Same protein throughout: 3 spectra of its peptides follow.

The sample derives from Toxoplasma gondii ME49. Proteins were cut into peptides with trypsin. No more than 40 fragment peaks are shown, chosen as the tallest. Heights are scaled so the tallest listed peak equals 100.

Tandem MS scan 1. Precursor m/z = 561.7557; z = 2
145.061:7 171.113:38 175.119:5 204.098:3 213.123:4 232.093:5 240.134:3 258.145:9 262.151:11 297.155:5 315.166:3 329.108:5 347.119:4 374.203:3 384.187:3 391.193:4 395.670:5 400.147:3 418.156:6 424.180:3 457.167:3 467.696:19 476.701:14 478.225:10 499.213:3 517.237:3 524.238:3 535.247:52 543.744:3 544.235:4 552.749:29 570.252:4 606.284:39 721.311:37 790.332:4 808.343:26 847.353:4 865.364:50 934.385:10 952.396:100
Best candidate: GLSGSDAGSESR [99%]
Labelled peaks: y1 +R at 175.119; y2 +S at 262.151; y3 +E at 391.193; y4 +S at 478.225; y5 +G at 535.247; y6 +A at 606.284; y7 +D at 721.311; y8 +S at 808.343; y9 +G at 865.364; y10 +S at 952.396; y10^2+ at 476.701; b2 +GL at 171.113; b3 +S at 258.145; b4 +G at 315.166; y5-H2O at 517.237; y8-H2O at 790.332; y8-H2O^2+ at 395.670; y9-H2O at 847.353; y9-H2O^2+ at 424.180; y10-H2O at 934.385; y10-H2O^2+ at 467.696; y11-H2O^2+ at 524.238; b3-H2O at 240.134; b4-H2O at 297.155; b5-H2O at 384.187; b6-H2O at 499.213; b7-H2O at 570.252; precursor-H2O^2+ at 552.749; internal-SG at 145.061; internal-SGS at 232.093; internal-SGSD at 347.119

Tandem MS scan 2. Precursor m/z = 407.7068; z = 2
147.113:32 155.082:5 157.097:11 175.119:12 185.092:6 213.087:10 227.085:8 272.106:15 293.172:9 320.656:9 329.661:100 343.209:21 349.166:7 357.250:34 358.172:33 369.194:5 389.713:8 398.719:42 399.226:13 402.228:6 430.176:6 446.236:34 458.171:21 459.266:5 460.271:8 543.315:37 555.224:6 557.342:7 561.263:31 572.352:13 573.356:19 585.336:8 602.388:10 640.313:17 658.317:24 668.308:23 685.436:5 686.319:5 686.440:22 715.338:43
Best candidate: VGPDGVDR [99%]
Labelled peaks: y1 +R at 175.119; y4 +GVD at 446.236; y5 +D at 561.263; y6 +P at 658.317; y6^2+ at 329.661; y7 +G at 715.338; y7^2+ at 358.172; b2 +VG at 157.097; y6-H2O^2+ at 320.656; y7-H2O^2+ at 349.166; internal-GP at 155.082; internal-PD-CO at 185.092; internal-PD at 213.087

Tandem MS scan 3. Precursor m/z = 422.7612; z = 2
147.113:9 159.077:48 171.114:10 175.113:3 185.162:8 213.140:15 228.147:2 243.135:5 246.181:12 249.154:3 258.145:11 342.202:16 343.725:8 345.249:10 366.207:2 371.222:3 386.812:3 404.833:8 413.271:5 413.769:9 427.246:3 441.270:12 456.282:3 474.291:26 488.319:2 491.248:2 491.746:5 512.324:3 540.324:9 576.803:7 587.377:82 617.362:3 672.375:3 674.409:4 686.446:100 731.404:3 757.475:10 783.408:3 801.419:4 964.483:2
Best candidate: SAVLEVVK [99%]
Labelled peaks: y1 +K at 147.113; y2 +V at 246.181; y3 +V at 345.249; y4 +E at 474.291; y5 +L at 587.377; y6 +V at 686.446; y6^2+ at 343.725; y7 +A at 757.475; b2 +SA at 159.077; b3 +V at 258.145; y4-H2O at 456.282; internal-AV at 171.114; internal-LE at 243.135; internal-VLE at 342.202; internal-VLEV at 441.270

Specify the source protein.
PWI domain-containing protein (TGME49_270770, S8EYE3).

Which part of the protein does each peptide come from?
SAVLEVVK (231-238), GLSGSDAGSESR (280-291), VGPDGVDR (394-401).

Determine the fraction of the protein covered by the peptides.
Of 779 residues, they cover 28 (4%).